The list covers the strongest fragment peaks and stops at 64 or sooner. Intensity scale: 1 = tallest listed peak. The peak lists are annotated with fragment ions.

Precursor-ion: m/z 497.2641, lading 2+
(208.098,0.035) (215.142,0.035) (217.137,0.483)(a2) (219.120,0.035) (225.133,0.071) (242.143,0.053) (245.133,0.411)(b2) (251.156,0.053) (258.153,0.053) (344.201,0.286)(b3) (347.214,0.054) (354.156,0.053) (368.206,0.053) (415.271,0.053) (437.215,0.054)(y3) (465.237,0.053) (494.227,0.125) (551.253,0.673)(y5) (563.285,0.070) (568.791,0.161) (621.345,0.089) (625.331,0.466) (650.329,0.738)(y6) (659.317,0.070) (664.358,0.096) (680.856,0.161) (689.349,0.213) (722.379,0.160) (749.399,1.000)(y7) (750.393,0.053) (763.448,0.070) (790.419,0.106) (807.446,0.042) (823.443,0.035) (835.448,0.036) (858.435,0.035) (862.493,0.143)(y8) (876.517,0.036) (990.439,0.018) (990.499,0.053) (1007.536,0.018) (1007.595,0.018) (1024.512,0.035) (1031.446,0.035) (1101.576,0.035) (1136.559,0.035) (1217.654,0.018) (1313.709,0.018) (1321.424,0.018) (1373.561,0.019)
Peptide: MLVVGGFDR
Reliability: very strong, 99%
Mass error: +2.3 ppm; Share of listed intensity explained: 56%; Backbone bonds with an ion: 5 of 8; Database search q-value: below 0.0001; Protein: Lysine--tRNA ligase (LOC110526389, A0A8C7UNQ9); Precursor neutral mass: 992.514 Da; Stretches of unproven order: F7-R9

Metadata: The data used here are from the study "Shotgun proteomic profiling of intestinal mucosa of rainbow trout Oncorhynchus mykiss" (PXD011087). Material from Oncorhynchus mykiss was analysed. Sample details: material: posterior intestinal mucosa; treatment: Yersinia ruckeri biotype 1 (CSF007-82) bath exposure; time: 3 days post exposure; extract: FASP tryptic digest. The digesting enzyme was trypsin. Recorded on TripleTOF 5600.